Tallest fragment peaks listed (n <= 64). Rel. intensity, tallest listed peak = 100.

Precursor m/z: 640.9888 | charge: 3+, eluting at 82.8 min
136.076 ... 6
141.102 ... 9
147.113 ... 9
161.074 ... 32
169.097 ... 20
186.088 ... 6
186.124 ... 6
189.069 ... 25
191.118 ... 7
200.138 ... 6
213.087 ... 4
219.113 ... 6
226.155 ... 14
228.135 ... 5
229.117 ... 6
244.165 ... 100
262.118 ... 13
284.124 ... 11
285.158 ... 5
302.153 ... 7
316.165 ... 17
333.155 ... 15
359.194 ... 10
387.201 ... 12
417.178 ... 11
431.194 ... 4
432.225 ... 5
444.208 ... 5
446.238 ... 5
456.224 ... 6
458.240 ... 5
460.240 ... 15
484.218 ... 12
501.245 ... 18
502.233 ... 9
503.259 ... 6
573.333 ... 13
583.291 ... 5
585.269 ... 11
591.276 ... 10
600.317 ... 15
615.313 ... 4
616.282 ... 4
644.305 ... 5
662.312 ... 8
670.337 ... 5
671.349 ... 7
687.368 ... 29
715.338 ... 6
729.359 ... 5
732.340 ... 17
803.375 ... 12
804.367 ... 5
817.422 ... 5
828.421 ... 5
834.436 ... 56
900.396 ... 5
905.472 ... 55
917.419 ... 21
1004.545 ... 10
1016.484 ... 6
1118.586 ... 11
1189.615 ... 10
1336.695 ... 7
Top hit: GMLDPAFANVAFNLTDPK 99%
Formula: C87H133N21O26S
Monoisotopic mass: 1919.9451 Da
Error: -0.3 ppm
Backbone bonds with an ion: 14 of 17
Protein match: Peptidyl-prolyl cis-trans isomerase family protein (PBR_2815, D8DZV4)
Residues: 272-289
Protein's organism: Segatella baroniae
Residues the ladder does not order: G1-M2, P5-A6, N13-L14
Assigned peaks:
147.113 → y1
244.165 → y2
359.194 → y3
460.240 → y4
687.368 → y6
834.436 → y7
905.472 → y8
1004.545 → y9
1118.586 → y10
1189.615 → y11
1336.695 → y12
189.069 → b2
302.153 → b3
417.178 → b4
585.269 → b6
732.340 → b7
803.375 → b8
917.419 → b9
1016.484 → b10
226.155 → y2-H2O
670.337 → y6-NH3
900.396 → b9-NH3
161.074 → a2
141.102 → int PA-CO
169.097 → int PA
186.088 → int AN
191.118 → int AF-CO
200.138 → int NL-CO
213.087 → int DP
219.113 → int AF
228.135 → int NL
229.117 → int LD
262.118 → int FN
284.124 → int DPA
285.158 → int ANV
316.165 → int PAF
333.155 → int FAN
387.201 → int PAFA
431.194 → int DPAF
432.225 → int FANV
444.208 → int NLTD
446.238 → int AFNL
501.245 → int PAFAN
600.317 → int PAFANV

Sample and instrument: Sample origin: Segatella baroniae B14. Proteins were proteolysed with trypsin. Data were collected with HCD fragmentation on Q Exactive HF.